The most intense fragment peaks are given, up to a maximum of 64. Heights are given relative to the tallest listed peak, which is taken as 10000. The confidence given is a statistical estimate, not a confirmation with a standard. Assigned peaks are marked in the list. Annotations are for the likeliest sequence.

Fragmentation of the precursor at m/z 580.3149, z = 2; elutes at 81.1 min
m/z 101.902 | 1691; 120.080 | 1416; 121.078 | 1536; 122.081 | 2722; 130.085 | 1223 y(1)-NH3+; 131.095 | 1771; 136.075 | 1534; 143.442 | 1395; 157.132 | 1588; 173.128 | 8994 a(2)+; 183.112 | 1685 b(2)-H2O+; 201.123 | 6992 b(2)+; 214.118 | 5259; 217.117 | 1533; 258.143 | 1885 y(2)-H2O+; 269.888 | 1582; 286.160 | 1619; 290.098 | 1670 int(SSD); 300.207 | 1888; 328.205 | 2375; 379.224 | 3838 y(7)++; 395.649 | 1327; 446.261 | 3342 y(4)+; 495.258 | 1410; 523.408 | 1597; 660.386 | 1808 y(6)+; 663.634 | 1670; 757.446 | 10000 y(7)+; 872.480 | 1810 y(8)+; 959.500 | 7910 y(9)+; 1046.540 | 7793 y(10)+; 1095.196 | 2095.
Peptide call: ISSDPTIAVEK
ID confidence: confident, 99%
Elemental formula: C50H86N12O19 | Monoisotopic mass: 1158.6132 Da | Precursor mass error: +1.7 ppm | Backbone bonds with an ion: 6 of 10 | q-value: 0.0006 | Taxon: Physcomitrium patens | Stretches of unproven order: T6-I7, A8-K11

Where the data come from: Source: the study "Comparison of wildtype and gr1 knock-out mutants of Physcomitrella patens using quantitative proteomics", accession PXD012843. The sample was prepared from Physcomitrium patens. Experimental condition: material: protonema; treatment: low light; mixed genotypes: wild type background (plastid roGFP2 sensor line) and gr1 knockout. Digestion protease: trypsin. The spectra come from Q Exactive, and fragmentation was by HCD.